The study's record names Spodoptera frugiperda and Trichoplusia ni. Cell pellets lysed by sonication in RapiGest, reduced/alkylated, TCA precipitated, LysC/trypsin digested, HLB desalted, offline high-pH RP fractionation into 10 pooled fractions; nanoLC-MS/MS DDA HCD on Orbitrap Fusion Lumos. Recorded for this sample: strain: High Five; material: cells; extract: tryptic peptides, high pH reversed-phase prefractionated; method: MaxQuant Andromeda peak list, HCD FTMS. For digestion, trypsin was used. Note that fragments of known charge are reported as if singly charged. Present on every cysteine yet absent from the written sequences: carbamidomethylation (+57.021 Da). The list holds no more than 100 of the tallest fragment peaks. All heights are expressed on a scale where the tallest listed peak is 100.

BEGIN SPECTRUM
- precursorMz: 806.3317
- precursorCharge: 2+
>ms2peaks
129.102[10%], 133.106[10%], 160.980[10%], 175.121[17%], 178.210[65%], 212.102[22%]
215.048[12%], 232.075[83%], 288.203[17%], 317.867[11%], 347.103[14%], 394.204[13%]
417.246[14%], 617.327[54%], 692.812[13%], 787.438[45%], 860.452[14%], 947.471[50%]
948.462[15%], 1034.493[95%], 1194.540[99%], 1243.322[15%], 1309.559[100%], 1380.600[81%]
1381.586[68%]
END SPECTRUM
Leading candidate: ACADCSCGLAEELR - very high, 99%
Chemical formula: C61H102N20O25S3 | Calculated mass: 1610.6487 Da | Precursor error: +0.1 ppm | Intensity explained: 71% | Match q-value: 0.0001 | Neutral mass: 1610.649 Da | Order not fixed by the main ion series: A1-C2, G8-L9, A10-E11
Peak labels: {"175.121": "y1+", "288.203": "y2+", "417.246": "y3+", "617.327": "y5+", "787.438": "y7+", "947.471": "y8+", "1034.493": "y9+", "1194.540": "y10+", "1309.559": "y11+", "1380.600": "y12+", "232.075": "b2+", "347.103": "int(CAD)"}